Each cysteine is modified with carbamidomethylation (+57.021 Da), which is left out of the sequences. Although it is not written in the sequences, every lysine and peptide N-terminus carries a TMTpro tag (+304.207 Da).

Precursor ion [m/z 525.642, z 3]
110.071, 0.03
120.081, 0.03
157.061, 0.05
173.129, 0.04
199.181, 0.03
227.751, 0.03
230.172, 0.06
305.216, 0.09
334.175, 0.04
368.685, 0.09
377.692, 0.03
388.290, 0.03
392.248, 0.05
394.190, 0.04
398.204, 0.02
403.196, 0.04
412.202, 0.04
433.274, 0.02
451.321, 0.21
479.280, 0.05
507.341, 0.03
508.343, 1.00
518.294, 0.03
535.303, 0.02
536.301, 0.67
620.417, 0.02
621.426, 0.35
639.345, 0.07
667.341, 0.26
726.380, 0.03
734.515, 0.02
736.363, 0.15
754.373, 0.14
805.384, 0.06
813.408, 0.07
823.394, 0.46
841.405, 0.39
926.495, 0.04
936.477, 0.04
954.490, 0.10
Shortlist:
#1 SSGMSSLLGK (0.99)
Theoretical neutral mass: 1573.8995 Da
Explained intensity: 85%
Source protein: Craniofacial development protein 1 (CFDP1, Q9UEE9)
Protein positions: 221-230
Organism: Homo sapiens
Precursor neutral mass: 1573.904 Da
Ion assignments:
m/z 451.32: y1
m/z 508.34: y2
m/z 621.43: y3
m/z 734.52: y4
m/z 392.25: b1
m/z 479.28: b2
m/z 536.30: b3
m/z 667.34: b4
m/z 754.37: b5
m/z 841.41: b6
m/z 954.49: b7
m/z 518.29: b3-H2O
m/z 736.36: b5-H2O
m/z 823.39: b6-H2O
m/z 936.48: b7-H2O
m/z 639.35: a4
m/z 726.38: a5
m/z 813.41: a6
m/z 926.50: a7
m/z 305.22: intact tag

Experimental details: Species: Homo sapiens. Experimental condition: material: cells. The proteins had been digested by trypsin. Fragmented using HCD.